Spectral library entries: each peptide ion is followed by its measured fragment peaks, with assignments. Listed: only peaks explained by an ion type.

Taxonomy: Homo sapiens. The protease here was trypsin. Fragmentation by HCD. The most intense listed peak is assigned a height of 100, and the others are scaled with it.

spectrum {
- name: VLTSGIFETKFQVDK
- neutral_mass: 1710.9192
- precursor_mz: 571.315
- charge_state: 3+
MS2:
120.081 [30] immonium F,
129.103 [19] y1-H2O,
147.113 [15] y1,
185.166 [100] a2,
213.161 [39] b2,
228.099 [19] internal TSG-H2O,
246.109 [22] internal TSG,
262.140 [20] y2,
359.194 [12] internal ETK,
361.209 [12] y3,
489.268 [10] y4,
636.336 [22] y5,
656.353 [28] y11++,
699.869 [37] y12++,
741.385 [30] y13-H2O++,
750.393 [80] y13++,
764.433 [12] y6,
806.936 [13] y14++,
807.438 [17] y14++ isotope,
865.482 [30] y7,
994.523 [27] y8,
1141.593 [59] y9
}
How sure: almost certain, 99%

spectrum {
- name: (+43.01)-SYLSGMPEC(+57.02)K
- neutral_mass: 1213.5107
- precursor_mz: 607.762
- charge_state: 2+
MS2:
129.102 [11] y1-H2O,
130.086 [7] y1-NH3,
136.076 [100] immonium Y,
147.113 [11] y1,
199.108 [4] internal PE-CO,
201.123 [11] internal LS,
227.103 [11] internal PE,
276.098 [52] b2-H2O,
289.133 [6] y2-H2O,
294.109 [17] b2,
307.144 [47] y2,
364.187 [5] internal YLS,
387.133 [15] internal PEC(+57.02),
407.192 [11] b3,
418.175 [5] y3-H2O,
436.186 [7] y3,
515.227 [6] y4-H2O,
533.239 [82] y4,
664.279 [7] y5,
721.301 [16] y6,
790.322 [3] y7-H2O,
808.333 [37] y7,
921.416 [8] y8
}
How sure: almost certain, 99%